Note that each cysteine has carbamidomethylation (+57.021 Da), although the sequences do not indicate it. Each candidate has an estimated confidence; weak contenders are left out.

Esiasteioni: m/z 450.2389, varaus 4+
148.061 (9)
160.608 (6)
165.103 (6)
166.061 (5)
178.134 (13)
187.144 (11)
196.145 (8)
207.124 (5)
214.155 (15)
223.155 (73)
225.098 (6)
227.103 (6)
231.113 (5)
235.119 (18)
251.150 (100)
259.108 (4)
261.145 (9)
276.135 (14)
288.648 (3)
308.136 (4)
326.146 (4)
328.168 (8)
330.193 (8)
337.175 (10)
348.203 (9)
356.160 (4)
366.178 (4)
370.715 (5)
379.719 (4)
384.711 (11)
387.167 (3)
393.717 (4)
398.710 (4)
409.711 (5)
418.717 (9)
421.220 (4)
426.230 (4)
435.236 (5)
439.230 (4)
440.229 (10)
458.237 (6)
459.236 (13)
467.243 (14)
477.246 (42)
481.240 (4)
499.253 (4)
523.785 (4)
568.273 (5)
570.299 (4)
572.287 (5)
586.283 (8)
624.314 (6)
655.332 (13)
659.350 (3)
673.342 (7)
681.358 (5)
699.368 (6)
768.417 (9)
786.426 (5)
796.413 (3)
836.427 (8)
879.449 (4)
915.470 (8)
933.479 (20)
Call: HIPEFQLPHLSHTIE
How sure: confident
Error: +3.1 ppm | Share of listed intensity explained: 70% | Protein match: Apolipoprotein B-100 (Apob, E9Q414) | Location: 2731-2745 | Organism: Mus musculus | Stretches of unproven order: H1-I2, H12-T13
Peak assignments: 148.061 y1, 207.124 int(PH-CO), 223.155 a2, 225.098 int(SH), 227.103 int(PE), 235.119 int(PH), 251.150 b2, 261.145 y2, 276.135 int(FQ), 308.136 int(SHT-H2O), 326.146 int(SHT), 330.193 b3-H2O, 348.203 b3, 409.711 y7-H2O^2, 418.717 y7^2, 435.236 int(PHLS), 439.230 int(LSHT), 458.237 y8-H2O^2, 459.236 b4-H2O, 467.243 y8^2, 477.246 b4, 481.240 y4-H2O, 499.253 y4, 523.785 y9^2, 568.273 y5-H2O, 586.283 y5, 624.314 b5, 673.342 int(PHLSHT), 681.358 y6-H2O, 699.368 y6, 836.427 y7, 915.470 y8-H2O, 933.479 y8

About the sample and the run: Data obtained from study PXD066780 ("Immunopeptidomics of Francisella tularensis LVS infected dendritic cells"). Take into account that no protease digestion was applied to these peptides. Spectra were acquired on Q Exactive.